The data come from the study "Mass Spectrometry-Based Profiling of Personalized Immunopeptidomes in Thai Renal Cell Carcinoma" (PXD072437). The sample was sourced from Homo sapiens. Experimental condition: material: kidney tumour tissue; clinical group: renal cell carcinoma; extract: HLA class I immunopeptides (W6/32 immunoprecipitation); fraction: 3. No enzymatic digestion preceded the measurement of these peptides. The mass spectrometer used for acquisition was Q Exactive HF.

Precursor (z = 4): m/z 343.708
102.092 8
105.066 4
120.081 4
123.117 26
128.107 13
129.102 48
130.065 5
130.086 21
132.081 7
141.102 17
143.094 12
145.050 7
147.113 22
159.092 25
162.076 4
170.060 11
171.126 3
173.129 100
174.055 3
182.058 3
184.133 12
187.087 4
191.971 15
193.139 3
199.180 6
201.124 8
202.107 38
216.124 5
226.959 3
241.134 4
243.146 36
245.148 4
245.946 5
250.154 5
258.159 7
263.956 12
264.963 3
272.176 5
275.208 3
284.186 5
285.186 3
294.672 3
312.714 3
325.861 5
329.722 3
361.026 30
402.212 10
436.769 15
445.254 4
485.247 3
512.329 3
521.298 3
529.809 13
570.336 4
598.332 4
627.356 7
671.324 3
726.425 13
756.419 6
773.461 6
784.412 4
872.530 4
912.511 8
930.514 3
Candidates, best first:
  SIIWVDRNLKK: high, 99%
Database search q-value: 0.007
Source protein: Low-density lipoprotein receptor-related protein 2 (LRP2, P98164)
Position in protein: 2289-2299
Taxon: Homo sapiens
Order not shown by the fragments: S1-I2, R7-L9
Identified fragments:
m/z 129.102: y1-18
m/z 130.086: y1-17
m/z 147.113: y1
m/z 159.092: Imm-W
m/z 173.129: a2
m/z 201.124: b2
m/z 275.208: y2
m/z 329.722: y5(2+)
m/z 436.769: y7(2+)
m/z 485.247: int(VDRN)
m/z 512.329: int(RNLK)
m/z 521.298: y8-17(2+)
m/z 529.809: y8(2+)
m/z 773.461: y6
m/z 872.530: y7